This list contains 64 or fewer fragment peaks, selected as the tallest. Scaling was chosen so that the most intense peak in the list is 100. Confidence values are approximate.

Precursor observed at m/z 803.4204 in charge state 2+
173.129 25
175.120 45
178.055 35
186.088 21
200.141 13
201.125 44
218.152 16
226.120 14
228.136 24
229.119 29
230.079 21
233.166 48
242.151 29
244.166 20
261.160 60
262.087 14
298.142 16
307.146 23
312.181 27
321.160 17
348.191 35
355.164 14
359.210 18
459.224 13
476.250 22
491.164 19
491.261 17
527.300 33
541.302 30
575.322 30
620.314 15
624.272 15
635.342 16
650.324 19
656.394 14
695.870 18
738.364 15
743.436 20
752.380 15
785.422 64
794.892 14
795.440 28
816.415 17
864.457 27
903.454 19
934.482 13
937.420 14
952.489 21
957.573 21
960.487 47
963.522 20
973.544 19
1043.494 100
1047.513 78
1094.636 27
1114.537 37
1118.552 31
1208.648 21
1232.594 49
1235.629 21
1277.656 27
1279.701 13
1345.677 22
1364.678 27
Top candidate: no reliable match
Observed mass: 1604.826 Da

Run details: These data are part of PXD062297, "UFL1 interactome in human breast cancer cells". Taxon: Homo sapiens. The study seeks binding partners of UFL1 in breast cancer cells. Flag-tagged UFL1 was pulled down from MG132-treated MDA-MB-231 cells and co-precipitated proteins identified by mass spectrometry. The sample: strain: MDA-MB-231; material: cells; genotype: stable expression of Flag-UFL1; treatment: MG132; anti-Flag pull-down of Flag-UFL1; time: 6 h MG132; extract: anti-Flag immunoprecipitate, in-gel tryptic digest. Proteins were cut into peptides with trypsin. For these measurements the instrument was Q Exactive and fragmentation was done by HCD.